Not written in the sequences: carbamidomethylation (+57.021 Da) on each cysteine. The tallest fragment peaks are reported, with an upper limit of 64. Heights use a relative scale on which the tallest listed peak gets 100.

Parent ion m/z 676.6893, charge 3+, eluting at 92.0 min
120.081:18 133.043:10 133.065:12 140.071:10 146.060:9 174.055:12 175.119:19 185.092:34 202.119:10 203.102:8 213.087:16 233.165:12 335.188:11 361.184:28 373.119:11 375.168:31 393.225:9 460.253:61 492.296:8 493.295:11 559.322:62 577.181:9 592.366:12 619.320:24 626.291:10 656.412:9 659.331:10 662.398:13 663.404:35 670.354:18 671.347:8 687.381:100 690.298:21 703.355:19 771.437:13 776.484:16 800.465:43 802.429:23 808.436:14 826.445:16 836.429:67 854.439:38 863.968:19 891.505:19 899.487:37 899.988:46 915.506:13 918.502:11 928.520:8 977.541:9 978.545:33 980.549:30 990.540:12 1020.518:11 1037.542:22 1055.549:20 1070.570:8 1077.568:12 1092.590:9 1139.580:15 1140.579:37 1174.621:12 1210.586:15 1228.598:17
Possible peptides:
#1 ETAGERPIPSW(+3.99)LQVVGER (90%)
PTMs: oxidation to kynurenine on W11 | Calculated mass: 2027.0436 Da | Precursor mass error: +1.2 ppm | Cleavages seen: 11 of 17 | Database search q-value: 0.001 | Source protein: Small ribosomal subunit protein uS4 (rpsD, P9WH35) | Position in protein: 155-172 | Neutral mass: 2027.046 Da
Ion assignments: 175.12 (y1), 185.09 (int. PS), 203.10 (a2), 213.09 (b2-H2O), 335.19 (y6-H2O++), 361.18 (y3), 375.17 (int. PSW(+3.99)), 460.25 (y4), 559.32 (y5), 626.29 (b6-H2O), 670.35 (y6-NH3), 671.35 (b12++), 687.38 (y6), 800.47 (y7), 826.45 (y14-H2O++), 836.43 (b8-H2O), 854.44 (b8), 863.97 (y15++), 899.49 (y16++), 899.99 (y16++ iso1), 990.54 (y8), 1020.52 (b10-H2O), 1077.57 (y9), 1174.62 (y10), 1210.59 (b11-H2O), 1228.60 (b11)

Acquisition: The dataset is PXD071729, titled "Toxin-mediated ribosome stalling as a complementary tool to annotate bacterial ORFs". Derived from Mycobacterium tuberculosis H37Rv. enzyme=trypsin. Analysis was carried out on Orbitrap Eclipse.